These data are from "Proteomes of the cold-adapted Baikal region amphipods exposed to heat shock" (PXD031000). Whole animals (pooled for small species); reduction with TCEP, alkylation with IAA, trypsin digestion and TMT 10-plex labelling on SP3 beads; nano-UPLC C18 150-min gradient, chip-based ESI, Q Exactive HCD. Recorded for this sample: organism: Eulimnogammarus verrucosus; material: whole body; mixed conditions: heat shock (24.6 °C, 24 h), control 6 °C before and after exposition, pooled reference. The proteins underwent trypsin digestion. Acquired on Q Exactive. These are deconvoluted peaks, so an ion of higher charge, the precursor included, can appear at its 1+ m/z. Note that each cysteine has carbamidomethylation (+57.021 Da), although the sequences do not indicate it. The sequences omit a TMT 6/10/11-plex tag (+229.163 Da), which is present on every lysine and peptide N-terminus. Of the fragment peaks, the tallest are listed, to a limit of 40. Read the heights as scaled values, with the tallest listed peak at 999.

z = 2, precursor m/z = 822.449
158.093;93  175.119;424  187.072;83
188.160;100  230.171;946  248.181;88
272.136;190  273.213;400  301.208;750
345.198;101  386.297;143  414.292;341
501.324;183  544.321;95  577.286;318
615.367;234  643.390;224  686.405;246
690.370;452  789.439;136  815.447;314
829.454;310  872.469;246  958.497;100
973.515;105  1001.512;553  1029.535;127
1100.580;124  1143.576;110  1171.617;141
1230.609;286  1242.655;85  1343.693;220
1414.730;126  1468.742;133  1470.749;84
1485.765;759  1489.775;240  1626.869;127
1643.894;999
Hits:
1. LQNAESEVAALNR (very strong)
Modifications: only the fixed ones
Chemical formula: C66[13C]4H119N20[15N]O24
Monoisotopic mass: 1642.8841 Da
Matched intensity: 39%
Cleavage: one end was not made by the enzyme
Peak identities:
158.093;93[y1-17]  175.119;424[y1]  187.072;83[?]
188.160;100[?]  230.171;946[whole tag]  248.181;88[?]
272.136;190[y2-17]  273.213;400[?]  301.208;750[?]
345.198;101[?]  386.297;143[?]  414.292;341[?]
501.324;183[?]  544.321;95[y5]  577.286;318[?]
615.367;234[?]  643.390;224[y6]  686.405;246[?]
690.370;452[?]  789.439;136[?]  815.447;314[?]
829.454;310[?]  872.469;246[b6]  958.497;100[?]
973.515;105[a7]  1001.512;553[b7]  1029.535;127[?]
1100.580;124[b8]  1143.576;110[?]  1171.617;141[b9]
1230.609;286[?]  1242.655;85[b10]  1343.693;220[?]
1414.730;126[?]  1468.742;133[?]  1470.749;84[?]
1485.765;759[?]  1489.775;240[?]  1626.869;127[?]
1643.894;999[parent]